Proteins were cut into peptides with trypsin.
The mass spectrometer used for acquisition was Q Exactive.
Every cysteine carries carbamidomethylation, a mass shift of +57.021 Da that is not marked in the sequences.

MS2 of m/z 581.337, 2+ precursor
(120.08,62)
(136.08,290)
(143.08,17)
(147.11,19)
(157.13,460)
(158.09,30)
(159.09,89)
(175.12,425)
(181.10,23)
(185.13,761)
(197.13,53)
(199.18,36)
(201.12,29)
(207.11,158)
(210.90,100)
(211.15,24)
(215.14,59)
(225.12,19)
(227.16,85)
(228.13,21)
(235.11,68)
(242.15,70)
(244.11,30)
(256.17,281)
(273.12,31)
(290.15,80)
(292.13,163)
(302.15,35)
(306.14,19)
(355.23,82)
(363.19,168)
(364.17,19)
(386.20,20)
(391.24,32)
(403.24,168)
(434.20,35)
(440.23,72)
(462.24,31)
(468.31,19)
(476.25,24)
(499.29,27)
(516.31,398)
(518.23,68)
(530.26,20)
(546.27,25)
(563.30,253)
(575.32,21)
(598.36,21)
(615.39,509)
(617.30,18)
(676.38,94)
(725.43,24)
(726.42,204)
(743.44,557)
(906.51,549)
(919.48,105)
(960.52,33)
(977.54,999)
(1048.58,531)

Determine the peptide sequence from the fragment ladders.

At charge 2+, a precursor m/z of 581.337 gives a neutral mass of 1160.659 Da.

Take water plus a proton (19.018) as the start and read the y series from the C-terminus:
y1 175.12: +156.10 = R
y2 290.15: +115.03 = D
y4 516.31: +226.16 = possibly L/I + L/I
y5 615.39: +99.08 = V
y6 743.44: +128.05 = Q
y7 906.51: +163.07 = Y
y8 977.54: +71.03 = A
y9 1048.58: +71.04 = A
Gap between the last y ion and the whole peptide (MH+): 113.09 = L/I

b series, N-terminal end first, starting from the mass of a proton (1.007):
b2 185.13: +184.12 = a gap that may be A + L/I (this step gives no order)
b3 256.17: +71.04 = A

These singly charged ions give only part of the sequence: LAAYQV{226.16}DR. Mass does not tell L from I, so L stands for either.

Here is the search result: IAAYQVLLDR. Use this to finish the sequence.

LL weighs 226.168, for the gap of 226.16.
The peptide's calculated mass is 1160.655 Da.

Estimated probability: 99%
Fragment assignments: 175.12 y1 +R; 290.15 y2 +D; 516.31 y4 +LL; 615.39 y5 +V; 743.44 y6 +Q; 906.51 y7 +Y; 977.54 y8 +A; 1048.58 y9 +A; 185.13 b2 +IA; 256.17 b3 +A; 158.09 y1-NH3; 273.12 y2-NH3; 499.29 y4-NH3; 598.36 y5-NH3; 725.43 y6-H2O; 726.42 y6-NH3; 960.52 y8-NH3; 530.26 b5-NH3; 157.13 a2; 143.08 internal AA; 207.11 internal AY-CO; 228.13 internal QV; 235.11 internal AY; 292.13 internal YQ; 306.14 internal AAY; 434.20 internal AAYQ; 462.24 internal AYQV; 136.08 imm Y